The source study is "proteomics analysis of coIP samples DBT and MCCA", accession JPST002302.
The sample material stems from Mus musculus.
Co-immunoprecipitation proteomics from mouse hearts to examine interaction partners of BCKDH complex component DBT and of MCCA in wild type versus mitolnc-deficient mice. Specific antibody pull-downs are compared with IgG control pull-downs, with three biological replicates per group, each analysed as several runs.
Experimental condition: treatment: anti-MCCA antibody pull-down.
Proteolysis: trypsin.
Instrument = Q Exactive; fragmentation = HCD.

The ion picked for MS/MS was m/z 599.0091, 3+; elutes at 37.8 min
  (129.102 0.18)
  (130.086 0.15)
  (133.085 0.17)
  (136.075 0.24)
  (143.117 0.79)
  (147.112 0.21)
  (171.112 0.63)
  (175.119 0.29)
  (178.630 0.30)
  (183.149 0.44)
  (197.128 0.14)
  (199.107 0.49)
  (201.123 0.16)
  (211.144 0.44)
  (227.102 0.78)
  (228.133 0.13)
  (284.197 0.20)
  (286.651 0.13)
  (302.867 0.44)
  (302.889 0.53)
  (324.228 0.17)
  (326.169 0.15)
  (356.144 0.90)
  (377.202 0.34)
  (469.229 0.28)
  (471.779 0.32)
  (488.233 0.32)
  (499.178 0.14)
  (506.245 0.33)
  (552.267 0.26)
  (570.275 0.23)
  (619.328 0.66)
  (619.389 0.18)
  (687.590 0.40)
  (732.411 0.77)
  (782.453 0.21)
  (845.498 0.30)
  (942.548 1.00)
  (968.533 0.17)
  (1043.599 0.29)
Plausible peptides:
  GLLPEELTPLILETQ[Deamidated]K (0.98)
Elemental formula: C82H139N17O27; Matched intensity: 72%; Cleavages seen: 10 of 15; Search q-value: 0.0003; Precursor neutral mass: 1794.005 Da; Order not shown by the fragments: G1-L2, P4-L7, T14-Q15
Fragment assignments: y(1) +K 147.112, y(3) +TQ[Deamidated] 377.202, y(4) +E 506.245, y(5) +L 619.328, y(6) +I 732.411, y(7) +L 845.498, y(8) +P 942.548, y(8)^2 471.779, y(9) +T 1043.599, b(2) +GL 171.112, b(3) +L 284.197, y(1)-18 129.102, y(1)-17 130.086, y(4)-18 488.233, a(2) 143.117, int(LP-28) 183.149, int(TP) 199.107, int(LP) 211.144, int(PE) 227.102, int(LLP) 324.228, int(PEE) 356.144, int(LPEE) 469.229, int(PEELT) 570.275